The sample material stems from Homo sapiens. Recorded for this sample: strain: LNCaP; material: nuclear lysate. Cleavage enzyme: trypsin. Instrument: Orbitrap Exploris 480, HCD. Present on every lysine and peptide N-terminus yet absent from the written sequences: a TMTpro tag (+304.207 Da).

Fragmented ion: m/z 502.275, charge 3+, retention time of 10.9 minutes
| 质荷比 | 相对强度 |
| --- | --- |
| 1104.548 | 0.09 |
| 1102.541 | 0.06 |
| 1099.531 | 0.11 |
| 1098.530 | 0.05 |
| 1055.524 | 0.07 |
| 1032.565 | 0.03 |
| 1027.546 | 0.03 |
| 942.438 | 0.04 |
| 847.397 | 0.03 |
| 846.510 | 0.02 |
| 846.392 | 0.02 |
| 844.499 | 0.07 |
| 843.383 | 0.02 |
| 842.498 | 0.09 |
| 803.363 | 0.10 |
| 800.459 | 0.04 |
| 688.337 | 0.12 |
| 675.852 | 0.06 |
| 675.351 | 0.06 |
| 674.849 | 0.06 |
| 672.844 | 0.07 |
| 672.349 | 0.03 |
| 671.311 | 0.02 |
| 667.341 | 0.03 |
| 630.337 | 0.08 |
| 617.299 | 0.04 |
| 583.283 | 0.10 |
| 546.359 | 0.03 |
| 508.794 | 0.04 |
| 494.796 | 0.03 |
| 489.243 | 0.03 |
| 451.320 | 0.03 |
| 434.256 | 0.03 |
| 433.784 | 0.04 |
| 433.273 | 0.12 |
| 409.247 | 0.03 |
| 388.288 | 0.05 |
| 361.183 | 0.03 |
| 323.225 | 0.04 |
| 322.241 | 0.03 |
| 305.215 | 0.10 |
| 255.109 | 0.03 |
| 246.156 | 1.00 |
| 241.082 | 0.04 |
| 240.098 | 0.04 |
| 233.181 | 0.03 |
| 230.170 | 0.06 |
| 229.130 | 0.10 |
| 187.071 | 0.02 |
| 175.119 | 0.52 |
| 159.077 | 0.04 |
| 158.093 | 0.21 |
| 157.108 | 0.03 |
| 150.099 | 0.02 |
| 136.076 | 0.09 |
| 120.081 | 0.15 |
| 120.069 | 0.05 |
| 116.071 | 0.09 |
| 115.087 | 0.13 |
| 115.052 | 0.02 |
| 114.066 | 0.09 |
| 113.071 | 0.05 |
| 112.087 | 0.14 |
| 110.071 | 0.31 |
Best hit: QLRDAQQDAR 99%
Modifications: only the fixed ones
Bond coverage: 9 of 9
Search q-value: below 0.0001
Source protein: Structural maintenance of chromosomes protein 3 (SMC3, Q9UQE7)
Protein positions: 255-264
Observed mass: 1503.803 Da
Interpreted peaks:
246.156	y2
175.119	y1
158.093	y1-17
112.087	Imm-R-17
433.273	b1
688.337	y6
305.215	tag ion
229.130	y2-17
803.363	y7
630.337	b8^2
1055.524	y9-17
508.794	b6^2
800.459	b4-17
617.299	y5
159.077	DA-28 internal
942.438	y8-17
409.247	b4^2
157.108	y1-18
489.243	y4
546.359	b2
361.183	y3
187.071	DA internal
671.311	y6-17